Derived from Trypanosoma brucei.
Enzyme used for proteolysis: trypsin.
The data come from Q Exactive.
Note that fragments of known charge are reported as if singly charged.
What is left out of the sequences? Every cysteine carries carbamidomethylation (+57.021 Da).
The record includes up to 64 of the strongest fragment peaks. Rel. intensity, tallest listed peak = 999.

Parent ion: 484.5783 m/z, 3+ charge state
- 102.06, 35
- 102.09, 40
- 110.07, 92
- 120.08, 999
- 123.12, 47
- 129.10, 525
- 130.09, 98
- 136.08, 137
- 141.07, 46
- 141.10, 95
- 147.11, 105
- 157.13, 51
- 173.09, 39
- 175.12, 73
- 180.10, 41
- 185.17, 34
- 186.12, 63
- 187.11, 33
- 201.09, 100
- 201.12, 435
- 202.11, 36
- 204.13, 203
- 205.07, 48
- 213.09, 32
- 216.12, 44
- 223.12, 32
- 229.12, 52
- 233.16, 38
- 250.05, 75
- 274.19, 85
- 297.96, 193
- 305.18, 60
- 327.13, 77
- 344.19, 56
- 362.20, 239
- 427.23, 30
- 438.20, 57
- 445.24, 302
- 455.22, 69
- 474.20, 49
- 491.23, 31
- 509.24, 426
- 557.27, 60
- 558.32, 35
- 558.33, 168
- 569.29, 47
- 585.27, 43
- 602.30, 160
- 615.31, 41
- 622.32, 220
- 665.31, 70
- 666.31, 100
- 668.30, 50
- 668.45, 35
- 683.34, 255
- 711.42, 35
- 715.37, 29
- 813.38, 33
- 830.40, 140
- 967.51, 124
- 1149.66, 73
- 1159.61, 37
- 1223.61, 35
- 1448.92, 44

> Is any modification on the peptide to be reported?
Yes; oxidation on M9.

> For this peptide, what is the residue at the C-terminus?
K (lysine).

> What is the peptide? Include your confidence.
* DIKPDNFLM[+15.9949]GTGK (confidence 99%)

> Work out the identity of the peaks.
120.08 (imm(F)), 129.10 (y1-H2O+), 201.12 (a2+), 509.24 (y5+), 445.24 (y5-CH4SO+), 683.34 (b6+), 362.20 (y4+), 622.32 (y6+), 204.13 (y2+), 830.40 (b7+), 147.11 (y1+), 666.31 (b6-NH3+), 130.09 (y1-NH3+), 327.13 (int PDN), 455.22 (int KPDN), 186.12 (y2-H2O+), 305.18 (y3+), 344.19 (y4-H2O+), 229.12 (b2+), 474.20 (int PDNF), 205.07 (int M[+15.9949]G), 569.29 (b5+), 173.09 (y4-NH3++), 1159.61 (y11-CH4SO+), 1223.61 (y11+), 558.32 (y6-CH4SO+), 813.38 (b7-NH3+), 187.11 (y2-NH3+), 213.09 (int PD), 491.23 (y5-H2O+)

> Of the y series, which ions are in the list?
y1, y2, y3, y4, y5, y6 and y11.

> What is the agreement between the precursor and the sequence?
Calc. m/z 484.5781, error +0.3 ppm.

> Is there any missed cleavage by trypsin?
No missed sites.